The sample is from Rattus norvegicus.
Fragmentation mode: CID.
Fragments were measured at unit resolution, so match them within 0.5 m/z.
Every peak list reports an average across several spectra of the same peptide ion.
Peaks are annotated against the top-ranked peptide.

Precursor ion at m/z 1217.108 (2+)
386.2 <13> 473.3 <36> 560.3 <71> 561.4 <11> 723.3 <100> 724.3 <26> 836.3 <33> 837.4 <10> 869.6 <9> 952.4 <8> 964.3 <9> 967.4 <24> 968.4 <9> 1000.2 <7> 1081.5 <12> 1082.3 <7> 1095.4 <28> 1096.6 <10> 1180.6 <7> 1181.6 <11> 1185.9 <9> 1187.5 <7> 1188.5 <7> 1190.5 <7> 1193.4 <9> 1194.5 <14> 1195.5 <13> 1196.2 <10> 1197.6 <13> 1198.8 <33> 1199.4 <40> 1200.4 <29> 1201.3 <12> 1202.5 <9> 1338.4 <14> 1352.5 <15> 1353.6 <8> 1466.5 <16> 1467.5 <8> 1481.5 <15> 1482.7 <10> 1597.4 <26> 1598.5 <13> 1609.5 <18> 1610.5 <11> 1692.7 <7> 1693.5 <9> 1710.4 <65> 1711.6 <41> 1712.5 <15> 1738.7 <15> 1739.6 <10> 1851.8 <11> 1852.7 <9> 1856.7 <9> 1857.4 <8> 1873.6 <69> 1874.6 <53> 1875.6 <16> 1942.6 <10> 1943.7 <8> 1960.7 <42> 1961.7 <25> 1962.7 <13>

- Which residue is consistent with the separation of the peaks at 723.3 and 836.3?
  Peak-to-peak difference 113.0; matches leucine or isoleucine (L/I), residue mass 113.1.

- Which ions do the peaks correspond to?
  m/z 386.2: y3
m/z 473.3: y4
m/z 560.3: y5
m/z 723.3: y6
m/z 836.3: y7
m/z 967.4: y8
m/z 1095.4: y9
m/z 1352.5: y11
m/z 1481.5: y12
m/z 1609.5: y13
m/z 1738.7: y14
m/z 869.6: y14++
m/z 1851.8: y15
m/z 952.4: b8
m/z 1081.5: b9
m/z 1338.4: b11
m/z 1466.5: b12
m/z 1873.6: b15
m/z 1960.7: b16
m/z 1692.7: b14-H2O
m/z 1856.7: b15-NH3
m/z 561.4: y5 iso1
m/z 724.3: y6 iso1
m/z 837.4: y7 iso1
m/z 968.4: y8 iso1
m/z 1082.3: b9 iso1
m/z 1096.6: y9 iso1
m/z 1353.6: y11 iso1
m/z 1467.5: b12 iso1
m/z 1482.7: y12 iso1
m/z 1610.5: y13 iso1
m/z 1739.6: y14 iso1
m/z 1852.7: y15 iso1
m/z 1874.6: b15 iso1
m/z 1961.7: b16 iso1

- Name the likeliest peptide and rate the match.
  * LLQNILEQEQEQMLYSSPNR, 0.99

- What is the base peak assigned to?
  Peak at m/z 723.3, assigned y6: the last 6 residues (YSSPNR), charge 1+.

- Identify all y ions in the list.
  y3, y4, y5, y6, y7, y8, y9, y11, y12, y13, y14 and y15.

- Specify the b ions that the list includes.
  b8, b9, b11, b12, b15 and b16.

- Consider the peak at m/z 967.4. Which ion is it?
  The identity of the m/z 967.4 peak is y8: the last 8 residues (MLYSSPNR), charge 1+.